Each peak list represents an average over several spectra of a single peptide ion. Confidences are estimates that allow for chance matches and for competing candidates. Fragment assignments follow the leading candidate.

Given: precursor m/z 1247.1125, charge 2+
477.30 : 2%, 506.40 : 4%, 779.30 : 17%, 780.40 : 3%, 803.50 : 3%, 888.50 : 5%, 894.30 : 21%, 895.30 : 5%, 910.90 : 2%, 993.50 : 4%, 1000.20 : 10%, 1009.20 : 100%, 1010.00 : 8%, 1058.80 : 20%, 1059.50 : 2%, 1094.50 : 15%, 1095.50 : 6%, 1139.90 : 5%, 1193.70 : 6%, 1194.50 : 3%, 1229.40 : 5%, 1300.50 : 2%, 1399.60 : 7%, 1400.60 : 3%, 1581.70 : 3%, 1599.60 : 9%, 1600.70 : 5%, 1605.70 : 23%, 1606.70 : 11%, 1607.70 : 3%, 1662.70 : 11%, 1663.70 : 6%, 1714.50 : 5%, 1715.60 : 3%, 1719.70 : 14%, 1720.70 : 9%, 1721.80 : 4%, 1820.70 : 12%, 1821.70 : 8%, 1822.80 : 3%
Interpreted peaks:
506.40: y4+
779.30: y7+
894.30: y8+
993.50: y9+
1094.50: y10+
1193.70: y11+
1605.70: y15+
1662.70: y16+
1719.70: y17+
1820.70: y18+
910.90: y18++
1009.20: y20++
1058.80: y21++
1139.90: y22++
477.30: b4+
888.50: b9+
1300.50: b13+
1399.60: b14+
1599.60: b16+
1000.20: y20-H2O++
1581.70: b16-H2O+
780.40: y7+ iso1
895.30: y8+ iso1
1095.50: y10+ iso1
1194.50: y11+ iso1
1400.60: b14+ iso1
1600.70: b16+ iso1
1606.70: y15+ iso1
1663.70: y16+ iso1
1720.70: y17+ iso1
1821.70: y18+ iso1
Potential peptides:
1) ITYVPVTGGPPSMVTVDGTDTETR - 99%
Modified residues: none | Backbone bonds with an ion: 13 of 23 | Order not fixed by the main ion series: I1-T2, P5-V6, P10-M13, G18-D20, T21-R24

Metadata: The sample material stems from Rattus norvegicus. Fragmentation = CID. Fragment m/z values are accurate only to about 0.5.